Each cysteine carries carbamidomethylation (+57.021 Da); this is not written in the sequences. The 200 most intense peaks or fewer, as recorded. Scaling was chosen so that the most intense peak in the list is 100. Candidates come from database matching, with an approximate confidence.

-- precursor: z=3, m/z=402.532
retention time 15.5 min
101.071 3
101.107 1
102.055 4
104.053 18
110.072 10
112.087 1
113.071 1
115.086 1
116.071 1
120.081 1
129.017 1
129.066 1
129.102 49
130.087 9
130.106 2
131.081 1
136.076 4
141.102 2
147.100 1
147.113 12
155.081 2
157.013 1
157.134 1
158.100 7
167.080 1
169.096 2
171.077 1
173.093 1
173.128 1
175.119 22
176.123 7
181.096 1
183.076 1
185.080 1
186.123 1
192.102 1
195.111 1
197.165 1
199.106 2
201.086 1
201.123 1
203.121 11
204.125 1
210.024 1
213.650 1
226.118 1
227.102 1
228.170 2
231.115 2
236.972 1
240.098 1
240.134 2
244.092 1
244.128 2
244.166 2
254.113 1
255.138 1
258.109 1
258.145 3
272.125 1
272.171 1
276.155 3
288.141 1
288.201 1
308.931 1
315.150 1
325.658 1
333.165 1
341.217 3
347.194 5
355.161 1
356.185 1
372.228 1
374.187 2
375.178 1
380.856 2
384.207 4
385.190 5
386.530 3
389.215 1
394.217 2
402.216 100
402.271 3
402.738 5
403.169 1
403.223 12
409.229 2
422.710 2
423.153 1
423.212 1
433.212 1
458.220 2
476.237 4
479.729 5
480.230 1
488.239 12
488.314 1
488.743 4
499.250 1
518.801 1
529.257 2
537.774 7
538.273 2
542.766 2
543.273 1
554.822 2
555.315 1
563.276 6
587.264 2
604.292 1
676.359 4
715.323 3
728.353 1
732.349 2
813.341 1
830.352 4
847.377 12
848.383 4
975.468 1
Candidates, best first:
#1 MVKDQQEAEK, very high, 99%
Modifications: none | Molecular formula: C49H84N14O19S | Calculated monoisotopic mass: 1204.5758 Da | Backbone bonds with an ion: 9 of 9 | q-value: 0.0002 | Source protein: Cytoplasmic dynein 1 heavy chain 1 (Dync1h1, Q9JHU4) | Position in protein: 3241-3250 | Species: Mus musculus
Ions assigned: 101.071 -> immonium Q | 101.107 -> immonium K | 102.055 -> immonium E | 104.053 -> immonium M | 129.102 -> y1-H2O | 130.087 -> y1-NH3 | 130.106 -> y1-H2O isotope | 147.113 -> y1 | 203.121 -> a2 | 204.125 -> a2 isotope | 231.115 -> b2 | 258.145 -> y2-H2O | 276.155 -> y2 | 347.194 -> y3 | 458.220 -> y4-H2O | 476.237 -> y4 | 479.729 -> y8-NH3++ | 480.230 -> y8-NH3++ isotope | 488.239 -> y8++ | 488.743 -> y8++ isotope | 529.257 -> y9-NH3++ | 537.774 -> y9++ | 538.273 -> y9++ isotope | 587.264 -> y5-NH3 | 604.292 -> y5 | 715.323 -> y6-NH3 | 732.349 -> y6 | 830.352 -> y7-NH3 | 847.377 -> y7 | 848.383 -> y7 isotope | 975.468 -> y8

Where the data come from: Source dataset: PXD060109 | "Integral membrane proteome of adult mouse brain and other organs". The specimen is from Mus musculus. Conditions of this sample: genotype: wild type; material: intestine; extract: integral membrane fraction (carbonate-extracted); time: adult. The enzyme used for digestion was trypsin.